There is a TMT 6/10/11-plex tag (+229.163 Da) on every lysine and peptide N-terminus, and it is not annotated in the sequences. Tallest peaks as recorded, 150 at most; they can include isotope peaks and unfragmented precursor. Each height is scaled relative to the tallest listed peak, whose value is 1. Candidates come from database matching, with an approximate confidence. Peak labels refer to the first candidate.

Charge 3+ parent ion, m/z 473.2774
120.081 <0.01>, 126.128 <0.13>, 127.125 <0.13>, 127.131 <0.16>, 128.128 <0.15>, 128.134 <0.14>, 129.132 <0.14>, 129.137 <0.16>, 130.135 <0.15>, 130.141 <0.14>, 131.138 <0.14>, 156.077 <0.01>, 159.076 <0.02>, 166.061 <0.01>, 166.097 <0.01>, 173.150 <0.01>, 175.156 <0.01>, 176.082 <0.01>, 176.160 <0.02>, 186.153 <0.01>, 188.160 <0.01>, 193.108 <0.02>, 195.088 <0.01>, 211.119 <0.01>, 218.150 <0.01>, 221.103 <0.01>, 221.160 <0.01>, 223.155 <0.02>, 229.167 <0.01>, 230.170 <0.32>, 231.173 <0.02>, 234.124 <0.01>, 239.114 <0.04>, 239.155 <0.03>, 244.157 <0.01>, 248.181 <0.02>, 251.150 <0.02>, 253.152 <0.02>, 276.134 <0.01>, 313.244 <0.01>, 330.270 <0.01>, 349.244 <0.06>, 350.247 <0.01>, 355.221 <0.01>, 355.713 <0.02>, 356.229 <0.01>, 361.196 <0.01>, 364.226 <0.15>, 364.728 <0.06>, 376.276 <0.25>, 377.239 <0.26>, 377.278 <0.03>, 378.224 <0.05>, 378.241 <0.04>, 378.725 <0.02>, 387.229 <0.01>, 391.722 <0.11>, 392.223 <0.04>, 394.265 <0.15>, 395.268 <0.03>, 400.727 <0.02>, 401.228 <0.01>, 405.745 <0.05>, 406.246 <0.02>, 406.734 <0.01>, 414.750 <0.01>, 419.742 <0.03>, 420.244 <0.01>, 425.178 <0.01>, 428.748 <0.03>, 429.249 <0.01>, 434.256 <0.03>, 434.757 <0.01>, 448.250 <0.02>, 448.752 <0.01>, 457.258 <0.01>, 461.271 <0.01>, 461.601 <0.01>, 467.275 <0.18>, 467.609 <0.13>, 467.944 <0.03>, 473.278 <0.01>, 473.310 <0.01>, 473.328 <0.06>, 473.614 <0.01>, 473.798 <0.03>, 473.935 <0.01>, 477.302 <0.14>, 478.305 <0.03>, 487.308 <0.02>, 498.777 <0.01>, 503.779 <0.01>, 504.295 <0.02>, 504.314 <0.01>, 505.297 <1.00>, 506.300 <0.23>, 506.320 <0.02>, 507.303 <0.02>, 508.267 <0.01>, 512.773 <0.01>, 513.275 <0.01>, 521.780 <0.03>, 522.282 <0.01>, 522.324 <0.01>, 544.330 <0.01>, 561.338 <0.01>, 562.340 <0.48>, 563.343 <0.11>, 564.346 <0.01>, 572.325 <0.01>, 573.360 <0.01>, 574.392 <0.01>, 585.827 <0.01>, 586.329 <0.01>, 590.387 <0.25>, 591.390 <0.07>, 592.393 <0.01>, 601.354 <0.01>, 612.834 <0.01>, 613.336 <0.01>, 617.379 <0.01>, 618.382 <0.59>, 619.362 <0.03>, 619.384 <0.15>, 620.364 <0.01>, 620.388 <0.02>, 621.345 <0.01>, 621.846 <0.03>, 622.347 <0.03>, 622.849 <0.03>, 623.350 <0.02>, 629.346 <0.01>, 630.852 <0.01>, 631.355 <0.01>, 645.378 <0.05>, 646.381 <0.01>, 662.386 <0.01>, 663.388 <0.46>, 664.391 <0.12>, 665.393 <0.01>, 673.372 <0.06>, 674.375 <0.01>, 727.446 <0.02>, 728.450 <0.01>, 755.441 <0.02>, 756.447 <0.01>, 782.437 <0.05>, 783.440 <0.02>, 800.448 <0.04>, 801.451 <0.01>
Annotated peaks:
505.30 b(2)
618.38 b(3)
562.34 y(3)
663.39 y(4)
230.17 tag ion
377.24 b(1)
590.39 a(3)
376.28 y(1)
506.30 b(2)+i
467.28 precursor-H2O³⁺
127.13 reporter
129.14 reporter
130.14 reporter
128.13 reporter
619.38 b(3)+i
128.13 reporter
131.14 reporter
129.13 reporter
130.14 reporter
477.30 a(2)
126.13 reporter
127.13 reporter
467.61 precursor-H2O³⁺+i
664.39 y(4)+i
391.72 y(5)-H2O²⁺
563.34 y(3)+i
591.39 a(3)+i
349.24 a(1)
645.38 y(4)-H2O
378.22 b(4)²⁺
782.44 y(5)-H2O
800.45 y(5)
378.24 b(1)+i
392.22 y(5)-H2O²⁺+i
239.11 HT internal
428.75 b(5)²⁺
467.94 precursor-H2O³⁺+2i
377.28 y(1)+i
478.31 a(2)+i
521.78 b(7)²⁺
419.74 b(5)-H2O²⁺
755.44 b(4)
251.15 LH internal
400.73 y(5)²⁺
487.31 y(2)-H2O
727.45 a(4)
231.17 tag ion+i
223.16 LH-CO internal
378.73 b(4)²⁺+i
507.30 b(2)+2i
159.08 TG internal
448.25 b(6)-H2O²⁺
620.39 b(3)+2i
783.44 y(5)-H2O+i
512.77 b(7)-H2O²⁺
544.33 y(3)-H2O
646.38 y(4)-H2O+i
473.28 precursor³⁺
429.25 b(5)²⁺+i
665.39 y(4)+2i
801.45 y(5)+i
522.28 b(7)²⁺+i
221.10 HT-H2O internal
564.35 y(3)+2i
425.18 HTGE internal
601.35 b(3)-NH3
120.08 imm F
473.61 precursor³⁺+i
420.24 b(5)-H2O²⁺+i
457.26 b(6)²⁺
756.45 b(4)+i
211.12 HT-CO internal
728.45 a(4)+i
350.25 a(1)+i
448.75 b(6)-H2O²⁺+i
592.39 a(3)+2i
244.16 y(2)-H2O²⁺
513.28 b(7)-H2O²⁺+i
401.23 y(5)²⁺+i
First choice: FQLHTGEK - 99%
Mods: only the fixed ones; Chemical formula: C59[13C]8H106N14[15N]2O17; Share of listed intensity explained: 84%

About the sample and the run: Species of origin: Drosophila melanogaster. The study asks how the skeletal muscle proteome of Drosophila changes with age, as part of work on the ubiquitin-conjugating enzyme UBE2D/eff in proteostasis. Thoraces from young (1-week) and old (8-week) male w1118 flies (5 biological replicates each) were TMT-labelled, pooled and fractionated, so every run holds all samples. The sample: run type: fraction series; strain: w1118; material: thorax (skeletal muscle), male; mixed conditions: age 1 week and 8 weeks; fraction: 2. Cleaved with trypsin. Tandem mass spectra were obtained on Orbitrap Fusion by means of HCD fragmentation.